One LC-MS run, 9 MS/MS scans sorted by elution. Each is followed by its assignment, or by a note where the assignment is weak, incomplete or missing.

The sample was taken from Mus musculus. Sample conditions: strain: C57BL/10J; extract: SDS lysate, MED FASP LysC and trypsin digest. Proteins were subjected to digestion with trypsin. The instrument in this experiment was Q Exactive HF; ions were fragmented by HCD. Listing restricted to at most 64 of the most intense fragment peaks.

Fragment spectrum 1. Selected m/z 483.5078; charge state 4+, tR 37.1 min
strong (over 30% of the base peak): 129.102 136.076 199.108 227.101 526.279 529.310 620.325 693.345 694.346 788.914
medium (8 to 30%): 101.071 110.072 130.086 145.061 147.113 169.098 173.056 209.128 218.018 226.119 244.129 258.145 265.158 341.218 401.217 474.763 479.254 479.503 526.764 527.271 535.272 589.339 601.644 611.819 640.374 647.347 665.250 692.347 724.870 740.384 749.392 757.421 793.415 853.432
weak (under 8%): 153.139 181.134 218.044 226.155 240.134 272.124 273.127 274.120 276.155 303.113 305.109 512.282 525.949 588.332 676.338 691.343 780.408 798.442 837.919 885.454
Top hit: KPEPWSRSTIGYPREK
Reliability: 0.99
Molecular formula: C87H135N25O25 | Share of listed intensity explained: 63% | Order not shown by the fragments: S6-T9, P13-R14
What each peak is: {"y1-H2O": 129.102, "y1-NH3": 130.086, "Y immonium": 136.076, "y1": 147.113, "b3-H2O++": 169.098, "int(PE-CO)": 199.108, "b2-NH3": 209.128, "b2": 226.155, "int(PE)": 227.101, "y2-H2O": 258.145, "y4++": 265.158, "int(WS)": 274.120, "y2": 276.155, "p-NH3++++": 479.254, "p-NH3++++ M+1": 479.503, "y4-NH3": 512.282, "y13+++": 526.279, "b9-NH3++": 526.764, "int(PWSR)": 527.271, "y4": 529.310, "b9++": 535.272, "y15+++": 601.644, "b11-NH3++": 611.819, "b11++": 620.325, "y11++": 647.347, "b12-NH3++": 693.345, "y12++": 740.384, "y6": 749.392, "y13-NH3++": 780.408, "y13++": 788.914, "y14++": 853.432}

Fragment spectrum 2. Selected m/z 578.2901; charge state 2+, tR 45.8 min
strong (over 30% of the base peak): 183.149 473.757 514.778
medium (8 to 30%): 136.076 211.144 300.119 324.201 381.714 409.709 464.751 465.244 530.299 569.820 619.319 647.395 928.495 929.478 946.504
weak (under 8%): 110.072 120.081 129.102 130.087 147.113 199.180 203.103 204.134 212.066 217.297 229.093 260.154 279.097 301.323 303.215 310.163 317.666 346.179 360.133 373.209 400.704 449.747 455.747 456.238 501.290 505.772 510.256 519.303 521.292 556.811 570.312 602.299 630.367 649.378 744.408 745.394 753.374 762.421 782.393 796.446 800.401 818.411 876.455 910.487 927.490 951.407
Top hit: NNMFAQFRK
Reliability: 0.90
Molecular formula: C51H78N16O13S | Share of listed intensity explained: 7% | Order not shown by the fragments: A5-F7
What each peak is: {"F immonium": 120.081, "y1-H2O": 129.102, "y1-NH3": 130.087, "y1": 147.113, "b2-NH3": 212.066, "b2": 229.093, "y2": 303.215, "b3": 360.133, "y5": 649.378, "y6": 796.446, "y7": 927.490}

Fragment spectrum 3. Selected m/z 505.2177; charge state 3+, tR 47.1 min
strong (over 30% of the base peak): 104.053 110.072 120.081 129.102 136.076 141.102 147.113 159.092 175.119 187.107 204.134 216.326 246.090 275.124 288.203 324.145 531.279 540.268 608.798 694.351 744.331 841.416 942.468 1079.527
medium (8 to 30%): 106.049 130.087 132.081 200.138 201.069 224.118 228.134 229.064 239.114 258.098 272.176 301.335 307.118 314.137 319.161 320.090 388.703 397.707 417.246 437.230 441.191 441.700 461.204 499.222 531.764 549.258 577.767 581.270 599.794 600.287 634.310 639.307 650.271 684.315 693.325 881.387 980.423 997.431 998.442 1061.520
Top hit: DVTCDVHYENYR
Reliability: 0.90
Molecular formula: C64H92N18O23S | Share of listed intensity explained: 21% | Order not shown by the fragments: D1-V2, T3-V6, E9-Y11
What each peak is: {"H immonium": 110.072, "Y immonium": 136.076, "y1": 175.119, "a2": 187.107, "int(TCD)": 320.090, "y6++": 441.191, "p-H2O+++": 499.222, "y4": 581.270, "y10++": 650.271, "y5": 744.331, "y6": 881.387}

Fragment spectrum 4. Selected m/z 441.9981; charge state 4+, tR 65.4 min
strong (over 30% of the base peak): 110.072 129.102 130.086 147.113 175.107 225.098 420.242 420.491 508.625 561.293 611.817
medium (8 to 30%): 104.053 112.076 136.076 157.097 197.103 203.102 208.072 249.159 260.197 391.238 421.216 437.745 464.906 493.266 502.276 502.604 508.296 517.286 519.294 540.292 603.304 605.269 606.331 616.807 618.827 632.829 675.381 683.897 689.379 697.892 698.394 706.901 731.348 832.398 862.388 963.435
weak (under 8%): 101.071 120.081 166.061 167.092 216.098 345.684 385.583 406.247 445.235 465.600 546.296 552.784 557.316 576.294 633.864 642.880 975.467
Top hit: SHQEELDRLRQLLK
Reliability: 0.99
Molecular formula: C75H129N25O24 | Share of listed intensity explained: 41% | Order not shown by the fragments: Q3-E5, L6-R10
What each peak is: {"Q immonium": 101.071, "H immonium": 110.072, "y1-H2O": 129.102, "y1-NH3": 130.086, "y1": 147.113, "a2": 197.103, "b2": 225.098, "y2": 260.197, "y9+++": 385.583, "y13++++": 420.242, "y13++++ M+1": 420.491, "p-NH3++++": 437.745, "b11+++": 464.906, "b12+++": 502.604, "b13+++": 540.292, "b10++": 632.829, "y11-NH3++": 698.394}
Another precursor seems to contribute: TTMRDLSQMLK (3+, m/z 441.90): b2 203.102, y3 391.238, y4 519.294, b5 605.269, y5 606.331

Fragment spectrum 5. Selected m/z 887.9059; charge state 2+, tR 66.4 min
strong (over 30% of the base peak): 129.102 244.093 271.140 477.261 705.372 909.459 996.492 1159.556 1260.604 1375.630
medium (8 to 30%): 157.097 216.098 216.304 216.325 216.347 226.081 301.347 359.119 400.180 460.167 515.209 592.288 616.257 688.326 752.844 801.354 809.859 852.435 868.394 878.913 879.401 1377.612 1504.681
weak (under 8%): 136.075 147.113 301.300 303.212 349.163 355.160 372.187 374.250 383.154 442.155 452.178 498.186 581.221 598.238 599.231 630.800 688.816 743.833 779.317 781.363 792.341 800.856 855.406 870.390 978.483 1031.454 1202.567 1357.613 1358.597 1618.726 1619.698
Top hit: GVNEDTYSGFLDCARK
Reliability: 0.99
Molecular formula: C75H115N21O27S | Share of listed intensity explained: 83% | Order not shown by the fragments: G1-V2
What each peak is: {"a2": 129.102, "Y immonium": 136.075, "y1": 147.113, "b2": 157.097, "int(NE-CO)": 216.098, "int(NE-H2O)": 226.081, "int(NE)": 244.093, "b3": 271.140, "y2": 303.212, "int(NED)": 359.119, "a4": 372.187, "y3": 374.250, "b4-NH3": 383.154, "b4": 400.180, "int(NEDT)": 460.167, "y4": 477.261, "b5-NH3": 498.186, "b5": 515.209, "y5": 592.288, "b6-NH3": 599.231, "b6": 616.257, "y11++": 630.800, "y12++": 688.326, "y6": 705.372, "y13-H2O++": 743.833, "y13++": 752.844, "b7": 779.317, "y14-H2O++": 800.856, "y14-NH3++": 801.354, "y14++": 809.859, "y7": 852.435, "p-NH3++": 879.401, "y8": 909.459, "y9-H2O": 978.483, "y9": 996.492, "y10": 1159.556, "y11": 1260.604, "y12-H2O": 1357.613, "y12-NH3": 1358.597, "y12": 1375.630, "y13": 1504.681, "y14": 1618.726}

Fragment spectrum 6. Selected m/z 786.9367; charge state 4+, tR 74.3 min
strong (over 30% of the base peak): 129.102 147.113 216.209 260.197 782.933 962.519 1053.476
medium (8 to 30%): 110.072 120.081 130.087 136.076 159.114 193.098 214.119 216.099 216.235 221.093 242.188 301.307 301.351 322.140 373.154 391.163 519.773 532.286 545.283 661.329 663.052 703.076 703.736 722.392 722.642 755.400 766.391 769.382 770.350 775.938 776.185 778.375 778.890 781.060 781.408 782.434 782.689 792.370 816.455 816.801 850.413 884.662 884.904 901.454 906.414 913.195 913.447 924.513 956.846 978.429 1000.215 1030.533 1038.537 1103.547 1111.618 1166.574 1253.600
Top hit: RTAATIATHDLQAVRGPLLYAARPPEDLK
Reliability: 0.60
What each peak is: {"H immonium": 110.072, "y1-H2O": 129.102, "y1-NH3": 130.087, "Y immonium": 136.076, "y1": 147.113, "y2-H2O": 242.188, "y2": 260.197, "b10++": 519.773, "y19+++": 703.076, "p-H2O++++": 782.434, "p-NH3++++": 782.689, "p-NH3++++ M+1": 782.933, "b23+++": 816.455, "b27+++": 962.519, "b28+++": 1000.215, "b10": 1038.537, "y20++": 1111.618}
Another precursor seems to contribute: GYTSIFNMETQQR (2+, m/z 787.87): b2 221.093, b3 322.140, y4 532.286, y5 661.329, y6 792.370, y7 906.414, y8 1053.476, y10 1253.600

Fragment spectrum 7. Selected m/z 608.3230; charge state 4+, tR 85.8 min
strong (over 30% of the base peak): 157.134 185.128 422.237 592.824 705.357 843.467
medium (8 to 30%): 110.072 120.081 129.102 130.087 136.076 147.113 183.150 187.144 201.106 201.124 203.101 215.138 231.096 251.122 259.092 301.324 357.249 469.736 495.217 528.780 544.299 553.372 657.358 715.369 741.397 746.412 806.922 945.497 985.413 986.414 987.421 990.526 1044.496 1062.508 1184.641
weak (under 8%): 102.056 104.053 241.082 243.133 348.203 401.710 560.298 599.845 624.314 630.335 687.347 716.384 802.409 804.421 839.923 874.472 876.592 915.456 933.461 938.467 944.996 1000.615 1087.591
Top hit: ALEEVPIHIEDPPFPSVRQEK
Reliability: 0.90
Molecular formula: C110H172N28O34 | Share of listed intensity explained: 63% | Order not shown by the fragments: A1-L2, E3-V5, P6-I7, H8-D11, S16-E20
What each peak is: {"E immonium": 102.056, "H immonium": 110.072, "F immonium": 120.081, "y1-H2O": 129.102, "y1-NH3": 130.087, "y1": 147.113, "a2": 157.134, "b2": 185.128, "int(LE-CO)": 215.138, "int(EE-CO)": 231.096, "int(EE-H2O)": 241.082, "int(LE)": 243.133, "int(EE)": 259.092, "int(PIH)": 348.203, "y7++": 422.237, "int(HIED)": 495.217, "y9++": 544.299, "y10++": 592.824, "y16+++": 630.335, "int(PIHIED)": 705.357, "y6": 746.412, "y14++": 839.923, "y7": 843.467, "y16++": 944.996, "y16++ M+1": 945.497, "y8": 990.526, "y9": 1087.591, "y10": 1184.641}

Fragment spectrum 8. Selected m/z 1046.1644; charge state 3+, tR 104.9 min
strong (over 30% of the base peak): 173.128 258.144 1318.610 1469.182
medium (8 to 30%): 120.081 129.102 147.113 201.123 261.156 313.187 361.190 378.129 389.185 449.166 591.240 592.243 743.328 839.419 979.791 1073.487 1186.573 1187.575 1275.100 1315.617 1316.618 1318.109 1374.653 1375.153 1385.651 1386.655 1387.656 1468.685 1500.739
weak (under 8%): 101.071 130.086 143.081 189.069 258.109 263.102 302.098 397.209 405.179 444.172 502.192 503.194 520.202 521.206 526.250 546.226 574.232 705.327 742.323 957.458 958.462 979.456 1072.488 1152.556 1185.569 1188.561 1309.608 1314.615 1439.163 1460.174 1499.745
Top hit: TVGMLSNMISFYDMARRAVETTAQSDNK
Reliability: 0.90
Molecular formula: C131H214N38O45S3 | Share of listed intensity explained: 55% | Order not shown by the fragments: T1-V2, S6-D13, M14-T21, T22-D26
What each peak is: {"Q immonium": 101.071, "F immonium": 120.081, "y1-H2O": 129.102, "y1-NH3": 130.086, "y1": 147.113, "a2": 173.128, "b2": 201.123, "b3": 258.144, "y2": 261.156, "a4": 361.190, "b4": 389.185, "y15++": 839.419, "y26+++": 979.456, "y26+++ M+1": 979.791, "b21++": 1187.575, "y23-NH3++": 1309.608, "y23++": 1318.109, "y23++ M+1": 1318.610, "y24++": 1374.653, "y24++ M+1": 1375.153, "y26-NH3++": 1460.174, "y26++": 1468.685, "y26++ M+1": 1469.182}

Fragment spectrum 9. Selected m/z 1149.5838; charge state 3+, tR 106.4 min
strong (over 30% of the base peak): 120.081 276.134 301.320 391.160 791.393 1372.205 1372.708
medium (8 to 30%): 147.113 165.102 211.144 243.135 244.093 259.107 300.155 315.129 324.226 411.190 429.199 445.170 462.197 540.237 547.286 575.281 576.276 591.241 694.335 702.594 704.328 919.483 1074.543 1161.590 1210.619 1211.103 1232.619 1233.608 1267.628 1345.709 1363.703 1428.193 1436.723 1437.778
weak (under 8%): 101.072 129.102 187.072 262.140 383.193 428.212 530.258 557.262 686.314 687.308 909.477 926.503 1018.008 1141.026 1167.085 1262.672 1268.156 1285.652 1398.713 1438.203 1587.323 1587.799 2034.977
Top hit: FQDALEPLLSWLTDTEELIANQKPPSAEYK
Reliability: 0.99
Molecular formula: C157H240N36O51 | Share of listed intensity explained: 72% | Order not shown by the fragments: F1-Q2, P7-L9, W11-D14, T15-L18, N21-Q22, P25-Y29
What each peak is: {"Q immonium": 101.072, "F immonium": 120.081, "y1-H2O": 129.102, "y1": 147.113, "int(DA)": 187.072, "int(PL)": 211.144, "int(LE)": 243.135, "int(QD)": 244.093, "b2-NH3": 259.107, "b2": 276.134, "int(DAL)": 300.155, "int(QDA)": 315.129, "int(PLL)": 324.226, "b3": 391.160, "int(QDAL)": 428.212, "int(DALE)": 429.199, "b4-NH3": 445.170, "b4": 462.197, "a5": 547.286, "b5-H2O": 557.262, "b5": 575.281, "b6-H2O": 686.314, "b6-NH3": 687.308, "y6": 694.335, "b6": 704.328, "y7": 791.393, "y16++": 909.477, "y8": 919.483, "y10": 1161.590, "y20++": 1167.085, "y21++": 1210.619, "y11": 1232.619, "y12": 1345.709, "y24-NH3++": 1363.703, "y24++": 1372.205, "y24++ M+1": 1372.708, "y25-NH3++": 1428.193, "y25++": 1436.723}